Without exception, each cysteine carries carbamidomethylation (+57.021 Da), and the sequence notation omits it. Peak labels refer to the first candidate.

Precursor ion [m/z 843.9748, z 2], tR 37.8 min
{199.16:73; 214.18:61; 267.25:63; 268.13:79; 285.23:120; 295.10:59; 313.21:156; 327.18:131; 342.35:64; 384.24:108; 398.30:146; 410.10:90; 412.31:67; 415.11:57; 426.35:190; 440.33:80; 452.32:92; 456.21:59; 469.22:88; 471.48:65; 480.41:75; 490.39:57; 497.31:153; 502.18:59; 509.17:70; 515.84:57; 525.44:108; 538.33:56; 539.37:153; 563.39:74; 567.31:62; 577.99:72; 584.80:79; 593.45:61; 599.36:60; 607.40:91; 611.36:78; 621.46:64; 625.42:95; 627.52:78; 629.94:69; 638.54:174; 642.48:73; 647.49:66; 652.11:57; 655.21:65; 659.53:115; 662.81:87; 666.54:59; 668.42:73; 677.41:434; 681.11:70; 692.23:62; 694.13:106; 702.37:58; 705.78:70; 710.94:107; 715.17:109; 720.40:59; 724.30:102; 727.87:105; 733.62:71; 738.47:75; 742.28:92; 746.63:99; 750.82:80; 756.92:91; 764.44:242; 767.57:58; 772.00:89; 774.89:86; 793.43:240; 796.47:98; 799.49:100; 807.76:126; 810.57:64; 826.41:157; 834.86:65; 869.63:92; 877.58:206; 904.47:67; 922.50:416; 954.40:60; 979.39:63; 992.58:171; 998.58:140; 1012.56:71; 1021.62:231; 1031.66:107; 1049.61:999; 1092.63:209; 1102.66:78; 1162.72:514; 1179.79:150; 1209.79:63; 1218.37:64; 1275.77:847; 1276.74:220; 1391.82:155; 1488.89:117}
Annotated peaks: 452.32 is y4; 677.41 is y6; 764.44 is y7; 877.58 is y8; 992.58 is y9; 1049.61 is y10; 1162.72 is y11; 1275.77 is y12; 1488.89 is y15; 199.16 is b2; 313.21 is b4; 412.31 is b5; 525.44 is b6; 638.54 is b7; 810.57 is b9; 563.39 is y5-NH3; 621.46 is b7-NH3; 285.23 is a4; 384.24 is a5; 1276.74 is y12 isotope
Proposed sequence: VVGGVLIGDLSPQSAFK (confident)
Mods: none; Theoretical neutral mass: 1685.9352 Da; Error: -0.1 ppm; Bonds covered: 10 of 16; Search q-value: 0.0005; Neutral mass: 1685.935 Da; Order not fixed by the main ion series: P12-Q13, S14-K17

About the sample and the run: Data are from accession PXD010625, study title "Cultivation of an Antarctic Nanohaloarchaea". Sample conditions: run type: fraction series; organism: Candidatus Nanohaloarchaeum antarcticus with Halorubrum lacusprofundi (enrichment co-culture); material: cells (whole cell protein extract); extract: SDS-PAGE gel slice, in-gel trypsin digest; fraction: gel slice 175-315 kDa. Cleaved with trypsin. The mass spectrometer used for acquisition was Orbitrap Fusion Lumos. MS2 resolution: low (0.5 m/z tolerance).